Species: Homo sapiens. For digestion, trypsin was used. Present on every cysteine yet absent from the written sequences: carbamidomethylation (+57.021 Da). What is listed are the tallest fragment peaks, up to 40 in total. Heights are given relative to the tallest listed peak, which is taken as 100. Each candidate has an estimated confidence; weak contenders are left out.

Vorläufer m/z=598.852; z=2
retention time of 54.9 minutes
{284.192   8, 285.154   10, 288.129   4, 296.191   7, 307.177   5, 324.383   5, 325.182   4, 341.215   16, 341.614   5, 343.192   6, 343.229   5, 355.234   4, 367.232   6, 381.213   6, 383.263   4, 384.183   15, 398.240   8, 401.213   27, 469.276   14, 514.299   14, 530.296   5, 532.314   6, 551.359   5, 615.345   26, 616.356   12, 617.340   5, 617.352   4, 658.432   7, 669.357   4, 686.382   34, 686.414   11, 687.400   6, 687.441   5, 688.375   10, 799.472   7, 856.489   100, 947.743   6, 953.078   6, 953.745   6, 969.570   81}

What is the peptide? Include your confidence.
NLLGLATLPER
Assignment confidence: confident, 99%
Competing matches: -

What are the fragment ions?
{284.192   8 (?), 285.154   10 (?), 288.129   4 (?), 296.191   7 (?), 307.177   5 (?), 324.383   5 (?), 325.182   4 (?), 341.215   16 (b3), 341.614   5 (?), 343.192   6 (?), 343.229   5 (?), 355.234   4 (internal LGLA), 367.232   6 (?), 381.213   6 (b4-NH3), 383.263   4 (?), 384.183   15 (y3-NH3), 398.240   8 (b4), 401.213   27 (y3), 469.276   14 (?), 514.299   14 (y4), 530.296   5 (?), 532.314   6 (?), 551.359   5 (?), 615.345   26 (y5), 616.356   12 (?), 617.340   5 (?), 617.352   4 (?), 658.432   7 (?), 669.357   4 (y6-NH3), 686.382   34 (y6), 686.414   11 (?), 687.400   6 (?), 687.441   5 (?), 688.375   10 (?), 799.472   7 (y7), 856.489   100 (y8), 947.743   6 (?), 953.078   6 (?), 953.745   6 (?), 969.570   81 (y9)}

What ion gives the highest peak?
m/z 856.489 is identified as y8, representing the last 8 residues (GLATLPER), charge 1+.

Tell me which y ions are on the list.
y3, y4, y5, y6, y7, y8 and y9.